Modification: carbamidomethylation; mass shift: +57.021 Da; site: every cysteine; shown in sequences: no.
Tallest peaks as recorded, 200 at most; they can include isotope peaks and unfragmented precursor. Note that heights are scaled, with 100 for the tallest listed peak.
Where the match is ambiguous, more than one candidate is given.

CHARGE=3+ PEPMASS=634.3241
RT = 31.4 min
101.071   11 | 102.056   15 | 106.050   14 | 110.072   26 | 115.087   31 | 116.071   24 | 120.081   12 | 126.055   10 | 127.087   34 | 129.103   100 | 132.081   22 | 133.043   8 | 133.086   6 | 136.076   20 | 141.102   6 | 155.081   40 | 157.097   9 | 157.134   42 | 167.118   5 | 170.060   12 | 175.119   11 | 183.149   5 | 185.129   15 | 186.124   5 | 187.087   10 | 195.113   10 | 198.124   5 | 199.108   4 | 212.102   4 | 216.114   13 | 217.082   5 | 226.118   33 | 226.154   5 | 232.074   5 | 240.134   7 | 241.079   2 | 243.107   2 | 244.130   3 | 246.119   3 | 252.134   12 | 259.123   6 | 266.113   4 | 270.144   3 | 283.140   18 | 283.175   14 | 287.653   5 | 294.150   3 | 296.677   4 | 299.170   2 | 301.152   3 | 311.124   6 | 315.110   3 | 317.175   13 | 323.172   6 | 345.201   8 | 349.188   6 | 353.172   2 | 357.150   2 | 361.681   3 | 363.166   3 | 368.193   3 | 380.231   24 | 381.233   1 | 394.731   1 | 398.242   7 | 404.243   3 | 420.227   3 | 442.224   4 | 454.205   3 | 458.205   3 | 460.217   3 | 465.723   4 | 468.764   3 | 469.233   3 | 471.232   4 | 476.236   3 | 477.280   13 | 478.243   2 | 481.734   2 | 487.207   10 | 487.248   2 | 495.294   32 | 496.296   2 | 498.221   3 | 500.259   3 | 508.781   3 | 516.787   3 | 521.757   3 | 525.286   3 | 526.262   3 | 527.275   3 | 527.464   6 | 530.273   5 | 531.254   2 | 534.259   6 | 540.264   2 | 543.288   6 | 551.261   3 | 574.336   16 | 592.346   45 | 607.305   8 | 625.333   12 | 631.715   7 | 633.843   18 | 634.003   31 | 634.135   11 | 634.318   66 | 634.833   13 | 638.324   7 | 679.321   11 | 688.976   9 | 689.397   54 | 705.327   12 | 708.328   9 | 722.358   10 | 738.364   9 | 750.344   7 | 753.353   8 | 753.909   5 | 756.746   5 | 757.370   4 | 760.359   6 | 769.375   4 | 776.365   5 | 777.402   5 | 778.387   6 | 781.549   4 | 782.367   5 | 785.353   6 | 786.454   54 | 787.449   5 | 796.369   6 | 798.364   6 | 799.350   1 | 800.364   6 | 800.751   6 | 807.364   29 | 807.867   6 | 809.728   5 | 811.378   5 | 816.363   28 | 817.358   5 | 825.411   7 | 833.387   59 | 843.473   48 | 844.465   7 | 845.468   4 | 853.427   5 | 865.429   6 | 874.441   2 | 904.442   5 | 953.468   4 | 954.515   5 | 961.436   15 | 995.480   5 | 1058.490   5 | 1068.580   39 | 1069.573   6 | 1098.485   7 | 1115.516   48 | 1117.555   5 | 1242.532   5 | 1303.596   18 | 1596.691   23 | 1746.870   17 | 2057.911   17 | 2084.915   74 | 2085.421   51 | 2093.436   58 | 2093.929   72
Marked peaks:
101.07: imm(Q)
116.07: y1
127.09: a2
155.08: b2
226.15: y2-H2O
243.11: int QGG
252.13: b3
283.14: int PQG
283.18: y3-H2O
296.68: y6++
323.17: int PPQ
345.20: y7++
349.19: b4
357.15: int QGGN
380.23: y4-H2O
381.23: y4-H2O M+1
398.24: y4
454.21: int PQGGN
460.22: b5-NH3
477.28: int PPPGK
495.29: y5
496.30: y5 M+1
534.26: b6
543.29: int PPPPPG
574.34: int PPPPGK
592.35: y6
689.40: y7
705.33: b8
786.45: y8
816.36: b9-NH3
825.41: y17++
833.39: b9
843.47: y9
865.43: y18-NH3++
954.52: y10-NH3
1058.49: b11
1068.58: y11
1069.57: y11 M+1
1098.49: b12-NH3
1115.52: b12
1746.87: y18
Match: GPPPQGGNQPQGPPPPPGKP
Confidence: firm
Alternatives: none
Modifications: none
Error: -4.6 ppm
Intensity explained: 35%
Bond coverage: 13 of 19
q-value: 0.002
Measured neutral mass: 1899.950 Da

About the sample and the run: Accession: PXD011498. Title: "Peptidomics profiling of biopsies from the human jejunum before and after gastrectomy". The sample derives from Homo sapiens. Biopsies were homogenised in 6 M guanidine HCl, proteins were precipitated with 80% acetonitrile, and peptides were cleaned by HLB micro-elution SPE, then reduced and alkylated. Nano/normal-flow LC-MS/MS ran on a Q Exactive Plus with data-dependent acquisition; peptides were identified in Peaks. The sample: material: jejunum biopsy tissue; extract: peptides, guanidine HCl homogenate, acetonitrile precipitation, HLB solid phase extraction, reduced and alkylated. These peptides were analyzed without prior protease digestion.